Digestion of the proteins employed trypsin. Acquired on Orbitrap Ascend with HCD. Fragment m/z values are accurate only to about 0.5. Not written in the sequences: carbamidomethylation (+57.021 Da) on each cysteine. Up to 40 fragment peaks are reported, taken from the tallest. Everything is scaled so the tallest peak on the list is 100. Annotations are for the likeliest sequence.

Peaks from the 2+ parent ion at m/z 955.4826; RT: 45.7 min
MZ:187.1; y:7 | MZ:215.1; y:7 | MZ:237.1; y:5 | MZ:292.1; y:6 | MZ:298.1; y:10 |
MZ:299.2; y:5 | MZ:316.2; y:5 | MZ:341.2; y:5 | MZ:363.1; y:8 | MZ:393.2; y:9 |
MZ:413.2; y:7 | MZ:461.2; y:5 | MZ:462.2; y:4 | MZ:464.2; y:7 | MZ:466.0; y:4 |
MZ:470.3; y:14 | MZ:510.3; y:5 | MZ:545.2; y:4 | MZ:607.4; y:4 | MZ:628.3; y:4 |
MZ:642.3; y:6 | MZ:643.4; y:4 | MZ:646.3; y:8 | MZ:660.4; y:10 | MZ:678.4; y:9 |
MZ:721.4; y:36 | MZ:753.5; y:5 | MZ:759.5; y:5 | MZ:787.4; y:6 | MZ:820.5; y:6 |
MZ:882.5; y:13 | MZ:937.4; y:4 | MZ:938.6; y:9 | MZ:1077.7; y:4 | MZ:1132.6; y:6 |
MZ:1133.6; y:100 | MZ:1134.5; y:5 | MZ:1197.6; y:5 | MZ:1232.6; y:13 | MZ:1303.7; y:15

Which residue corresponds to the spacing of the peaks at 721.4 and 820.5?
Peak-to-peak difference 99.1; matches valine (V), residue mass 99.1.

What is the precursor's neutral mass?
1908.951 Da, from (m/z − 1.00728) × 2.

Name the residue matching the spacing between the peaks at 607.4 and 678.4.
The step is 71.0; alanine (A) has residue mass 71.0 and matches it.

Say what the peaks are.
{"187.1": "a(2)", "215.1": "b(2)", "298.1": "b(3)-H2O", "316.2": "b(3)", "461.2": "b(4)-H2O", "510.3": "y(4)", "607.4": "b(5)", "660.4": "b(6)-H2O", "678.4": "b(6)", "721.4": "y(6)", "759.5": "b(7)-H2O", "820.5": "y(7)", "1133.6": "y(10)", "1134.5": "y(10) isotope", "1232.6": "y(11)", "1303.7": "y(12)"}

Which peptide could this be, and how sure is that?
TITYQAVPSEVPNEEPK[+8.0142] (99%)

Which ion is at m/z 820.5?
m/z 820.5 = y(7); the last 7 residues (VPNEEPK), charge 1+.

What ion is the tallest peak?
m/z 1133.6 is due to y(10), that is, the last 10 residues (PSEVPNEEPK), charge 1+.